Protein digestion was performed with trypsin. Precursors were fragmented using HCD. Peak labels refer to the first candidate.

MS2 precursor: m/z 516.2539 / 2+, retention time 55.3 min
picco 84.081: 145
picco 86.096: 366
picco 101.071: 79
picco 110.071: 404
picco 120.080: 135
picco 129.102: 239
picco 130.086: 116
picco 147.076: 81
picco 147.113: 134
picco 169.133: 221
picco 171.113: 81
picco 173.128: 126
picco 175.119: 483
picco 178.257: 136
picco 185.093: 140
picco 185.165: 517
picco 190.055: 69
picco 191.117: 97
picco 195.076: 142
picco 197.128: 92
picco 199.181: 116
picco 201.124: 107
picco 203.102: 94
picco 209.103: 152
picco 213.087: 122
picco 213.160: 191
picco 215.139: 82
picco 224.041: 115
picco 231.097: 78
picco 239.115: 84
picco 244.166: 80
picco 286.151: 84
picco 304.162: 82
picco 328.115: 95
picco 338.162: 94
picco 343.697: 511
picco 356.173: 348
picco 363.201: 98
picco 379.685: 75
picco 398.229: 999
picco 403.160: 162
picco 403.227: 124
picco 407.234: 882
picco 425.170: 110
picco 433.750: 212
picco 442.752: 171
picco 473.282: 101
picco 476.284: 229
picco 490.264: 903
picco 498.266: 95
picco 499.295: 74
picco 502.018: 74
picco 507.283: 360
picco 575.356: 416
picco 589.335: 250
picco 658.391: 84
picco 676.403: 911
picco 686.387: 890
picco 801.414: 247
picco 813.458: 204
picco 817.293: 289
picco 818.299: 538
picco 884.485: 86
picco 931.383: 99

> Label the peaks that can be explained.
490.264 -> y(4) | 686.387 -> y(6) | 343.697 -> y(6)++ | 175.119 -> y(1) | 589.335 -> y(5) | 801.414 -> y(7) | 403.227 -> y(3) | 213.087 -> b(2)-H2O | 425.170 -> b(4)-H2O | 328.115 -> b(3)-H2O | 203.102 -> a(2) | 286.151 -> y(2)-H2O | 304.162 -> y(2) | 231.097 -> b(2)

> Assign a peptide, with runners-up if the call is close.
ETDPVSVER (firm, 99%)

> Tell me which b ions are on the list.
b2.

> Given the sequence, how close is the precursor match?
Error +0.1 ppm vs. calculated m/z 516.2538.

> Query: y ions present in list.
y1, y2, y3, y4, y5, y6 and y7.